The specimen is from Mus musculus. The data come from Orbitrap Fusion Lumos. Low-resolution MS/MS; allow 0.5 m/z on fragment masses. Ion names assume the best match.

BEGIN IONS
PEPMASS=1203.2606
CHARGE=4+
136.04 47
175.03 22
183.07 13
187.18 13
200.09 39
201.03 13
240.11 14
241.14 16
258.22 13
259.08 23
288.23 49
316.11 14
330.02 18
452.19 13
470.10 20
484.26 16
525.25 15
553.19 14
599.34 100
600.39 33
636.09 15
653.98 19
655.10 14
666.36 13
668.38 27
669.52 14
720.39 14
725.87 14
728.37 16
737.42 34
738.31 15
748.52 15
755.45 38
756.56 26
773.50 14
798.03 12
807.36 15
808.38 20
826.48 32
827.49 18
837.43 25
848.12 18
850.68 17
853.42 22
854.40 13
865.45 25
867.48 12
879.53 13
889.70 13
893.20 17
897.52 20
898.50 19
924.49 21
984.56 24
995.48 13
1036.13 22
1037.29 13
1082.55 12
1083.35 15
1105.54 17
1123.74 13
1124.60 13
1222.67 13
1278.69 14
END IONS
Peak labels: none
Call: unassigned